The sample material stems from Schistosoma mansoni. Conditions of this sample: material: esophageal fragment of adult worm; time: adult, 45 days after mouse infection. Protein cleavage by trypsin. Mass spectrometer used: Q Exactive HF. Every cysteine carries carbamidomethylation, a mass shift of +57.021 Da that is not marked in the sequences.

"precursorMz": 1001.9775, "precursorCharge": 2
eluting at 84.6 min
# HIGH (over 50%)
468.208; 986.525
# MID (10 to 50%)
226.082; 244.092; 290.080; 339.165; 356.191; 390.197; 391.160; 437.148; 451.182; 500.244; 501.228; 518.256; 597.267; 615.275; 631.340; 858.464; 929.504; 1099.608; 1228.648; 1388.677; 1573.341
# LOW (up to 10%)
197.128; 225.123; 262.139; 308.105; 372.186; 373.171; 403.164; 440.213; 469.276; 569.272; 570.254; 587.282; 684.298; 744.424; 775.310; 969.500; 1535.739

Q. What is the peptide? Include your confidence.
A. (pyro)-QLNEFCEIGANLIQQDK, probability 99%

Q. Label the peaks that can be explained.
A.
- y9, 986.525
- b4, 468.208
- b3, 339.165
- b5, 615.275
- y4, 518.256
- internal-NE, 244.092
- y10, 1099.608
- y12, 1388.677
- y4-NH3, 501.228
- y11, 1228.648
- y5, 631.340
- y4-H2O, 500.244
- y7, 858.464
- b4-NH3, 451.182
- internal-CE, 290.080
- internal-NE-H2O, 226.082
- y8, 929.504
- y3, 390.197
- internal-IGAN, 356.191
- internal-EFC, 437.148
- internal-NEF, 391.160
- b5-H2O, 597.267
- y2, 262.139
- y3-H2O, 372.186
- a4, 440.213
- b2, 225.123
- internal-CEI, 403.164
- y3-NH3, 373.171
- b6, 775.310
- y6, 744.424
- internal-NLIQ, 469.276
- y13, 1535.739
- y9-NH3, 969.500
- a2, 197.128
- a5, 587.282
- internal-FC, 308.105